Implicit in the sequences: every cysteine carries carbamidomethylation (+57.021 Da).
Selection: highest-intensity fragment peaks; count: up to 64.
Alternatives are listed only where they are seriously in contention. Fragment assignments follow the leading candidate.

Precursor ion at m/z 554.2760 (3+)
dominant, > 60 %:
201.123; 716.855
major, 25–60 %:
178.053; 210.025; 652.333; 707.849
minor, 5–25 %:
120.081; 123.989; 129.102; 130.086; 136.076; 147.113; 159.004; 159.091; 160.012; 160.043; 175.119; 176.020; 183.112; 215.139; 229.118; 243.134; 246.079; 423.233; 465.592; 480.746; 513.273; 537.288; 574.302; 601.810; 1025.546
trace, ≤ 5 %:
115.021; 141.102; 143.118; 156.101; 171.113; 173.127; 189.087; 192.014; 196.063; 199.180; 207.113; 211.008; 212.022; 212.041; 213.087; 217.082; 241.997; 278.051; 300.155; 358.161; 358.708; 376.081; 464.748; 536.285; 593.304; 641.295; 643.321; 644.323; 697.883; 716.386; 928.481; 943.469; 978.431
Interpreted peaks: 175.119 = y1, 358.708 = y5 2+, 423.233 = y6 2+, 480.746 = y7 2+, 537.288 = y8 2+, 601.810 = y9 2+, 652.333 = y10 2+, 716.855 = y11 2+, 229.118 = b2, 358.161 = b3, 707.849 = y11-H2O 2+, 201.123 = a2, 215.139 = int LE-CO, 243.134 = int LE
Peptide call: DLETELDEERKQR
Probability: 99%
Elemental formula: C67H113N21O28; Mass error: -0.1 ppm; Backbone bonds with an ion: 8 of 12; Protein match: Myosin heavy chain, non-muscle (zip, Q99323); Protein positions: 1684-1696; Organism: Drosophila melanogaster; Measured neutral mass: 1659.806 Da

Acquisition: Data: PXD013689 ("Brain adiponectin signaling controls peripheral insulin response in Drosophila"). Species sampled: Drosophila melanogaster. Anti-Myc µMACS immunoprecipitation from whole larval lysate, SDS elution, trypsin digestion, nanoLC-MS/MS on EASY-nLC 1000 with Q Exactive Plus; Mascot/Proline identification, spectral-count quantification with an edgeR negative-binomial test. Sample conditions: material: whole larvae lysate; extract: anti-Myc immunoprecipitation. Enzyme used for proteolysis: trypsin.